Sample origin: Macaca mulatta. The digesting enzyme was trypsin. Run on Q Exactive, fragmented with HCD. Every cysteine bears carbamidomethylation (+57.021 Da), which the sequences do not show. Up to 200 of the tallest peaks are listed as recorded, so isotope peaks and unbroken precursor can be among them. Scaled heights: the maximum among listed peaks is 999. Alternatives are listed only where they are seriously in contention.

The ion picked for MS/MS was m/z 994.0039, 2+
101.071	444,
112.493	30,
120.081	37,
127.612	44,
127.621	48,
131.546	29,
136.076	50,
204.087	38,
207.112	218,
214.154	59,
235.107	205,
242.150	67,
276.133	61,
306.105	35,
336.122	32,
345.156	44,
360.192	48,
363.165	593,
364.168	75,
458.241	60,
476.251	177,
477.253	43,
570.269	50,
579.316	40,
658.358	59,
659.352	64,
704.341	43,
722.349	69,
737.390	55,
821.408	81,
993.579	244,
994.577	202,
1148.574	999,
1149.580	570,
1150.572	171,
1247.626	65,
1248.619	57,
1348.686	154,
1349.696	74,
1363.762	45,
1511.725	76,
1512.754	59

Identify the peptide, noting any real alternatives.
SFQIYTVPWQGTMTLSK
Reliability: 0.99

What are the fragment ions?
1148.574 -> y10 | 363.165 -> b3 | 1149.580 -> y10+i | 101.071 -> Q immonium | 207.112 -> a2 | 235.107 -> b2 | 476.251 -> b4 | 1348.686 -> y12 | 364.168 -> b3+i | 1349.696 -> y12+i | 722.349 -> b6-H2O | 242.150 -> int(QI) | 276.133 -> int(FQ) | 458.241 -> b4-H2O | 214.154 -> int(QI-CO) | 737.390 -> y7 | 570.269 -> int(PWQGT) | 136.076 -> Y immonium | 345.156 -> b3-H2O | 477.253 -> b4+i | 579.316 -> y5 | 120.081 -> F immonium

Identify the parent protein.
Cystatin-C (CST3, O19092), residues 124 to 140; number of other genes with the same peptide: 1.

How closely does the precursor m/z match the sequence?
The calculated value is m/z 994.0033, and the resulting error is +0.6 ppm.

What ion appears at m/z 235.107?
That peak, m/z 235.107, is b2: the first 2 residues (SF), charge 1+.